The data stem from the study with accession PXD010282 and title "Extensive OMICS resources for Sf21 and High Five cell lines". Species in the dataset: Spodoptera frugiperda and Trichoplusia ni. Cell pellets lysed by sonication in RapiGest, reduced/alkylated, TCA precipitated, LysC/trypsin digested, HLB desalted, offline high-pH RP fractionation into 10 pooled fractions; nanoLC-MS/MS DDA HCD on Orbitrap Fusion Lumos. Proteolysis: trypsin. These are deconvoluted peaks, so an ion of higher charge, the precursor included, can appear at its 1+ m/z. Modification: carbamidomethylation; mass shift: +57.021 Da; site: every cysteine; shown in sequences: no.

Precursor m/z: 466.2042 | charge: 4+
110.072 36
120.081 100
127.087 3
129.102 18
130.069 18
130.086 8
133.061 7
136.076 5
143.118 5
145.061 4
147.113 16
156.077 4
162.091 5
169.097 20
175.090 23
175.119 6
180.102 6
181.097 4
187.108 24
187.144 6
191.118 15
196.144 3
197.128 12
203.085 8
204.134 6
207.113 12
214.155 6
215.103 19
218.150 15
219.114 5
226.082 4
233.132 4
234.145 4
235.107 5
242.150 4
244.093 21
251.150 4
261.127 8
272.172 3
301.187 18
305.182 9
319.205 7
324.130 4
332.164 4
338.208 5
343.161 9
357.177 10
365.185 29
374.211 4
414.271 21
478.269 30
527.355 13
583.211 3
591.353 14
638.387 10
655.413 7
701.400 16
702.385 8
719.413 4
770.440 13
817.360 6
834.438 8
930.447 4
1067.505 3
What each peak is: 110.072 imm(H); 120.081 imm(F); 129.102 y1-H2O; 130.086 y1-NH3; 147.113 y1; 175.090 a2; 187.108 y2-NH3; 203.085 b2; 204.134 y2; 305.182 y3; 324.130 internal-GEH; 817.360 y8; 930.447 y9; 1067.505 y10
Best candidate: MAFSGDGEHLCTGGHTGK
Confidence: good, 90%
Could also be: nothing close
Mass error: -0.3 ppm | Share of listed intensity explained: 36% | Cleavages seen: 7 of 17